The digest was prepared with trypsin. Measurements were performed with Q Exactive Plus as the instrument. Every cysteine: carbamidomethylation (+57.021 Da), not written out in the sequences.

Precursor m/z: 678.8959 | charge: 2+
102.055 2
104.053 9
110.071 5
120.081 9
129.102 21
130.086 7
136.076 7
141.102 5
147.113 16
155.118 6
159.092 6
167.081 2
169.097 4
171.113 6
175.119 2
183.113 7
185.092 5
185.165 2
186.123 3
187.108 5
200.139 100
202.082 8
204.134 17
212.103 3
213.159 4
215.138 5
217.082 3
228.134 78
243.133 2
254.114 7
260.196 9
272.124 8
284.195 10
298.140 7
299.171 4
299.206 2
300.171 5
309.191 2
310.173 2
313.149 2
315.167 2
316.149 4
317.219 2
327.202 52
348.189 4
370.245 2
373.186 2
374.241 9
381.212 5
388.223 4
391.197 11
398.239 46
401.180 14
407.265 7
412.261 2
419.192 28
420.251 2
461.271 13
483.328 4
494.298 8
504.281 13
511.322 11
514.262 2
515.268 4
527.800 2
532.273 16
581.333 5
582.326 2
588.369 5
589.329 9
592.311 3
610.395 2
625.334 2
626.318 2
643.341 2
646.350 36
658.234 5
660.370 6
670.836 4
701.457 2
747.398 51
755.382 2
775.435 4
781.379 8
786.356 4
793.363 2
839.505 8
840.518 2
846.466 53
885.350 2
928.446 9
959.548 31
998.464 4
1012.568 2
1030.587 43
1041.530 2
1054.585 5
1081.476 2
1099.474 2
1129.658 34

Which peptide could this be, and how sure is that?
NIVAIVTGGASGLGK
Certainty: confident

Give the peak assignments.
200.139  a2
228.134  b2
846.466  y10
327.202  b3
747.398  y9
398.239  b4
1030.587  y12
646.350  y8
1129.658  y13
959.548  y11
129.102  y1-H2O
204.134  y2
147.113  y1
461.271  y5
511.322  b5
284.195  IVA internal
589.329  y7
374.241  y4
494.298  b5-NH3
130.086  y1-NH3
171.113  VA internal
187.108  y2-NH3
381.212  b4-NH3
483.328  a5
213.159  IV internal
186.123  y2-H2O
185.165  IV-CO internal
315.167  y8-NH3 2+
299.206  a3
309.191  b3-H2O
370.245  a4
610.395  b6
317.219  y3
1012.568  y12-H2O
310.173  b3-NH3

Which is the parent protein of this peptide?
3-hydroxyacyl-CoA dehydrogenase type-2 (NEZAVI_LOCUS10563, A0A9P0HGJ1), residues 4 to 18.

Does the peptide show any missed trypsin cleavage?
None were missed.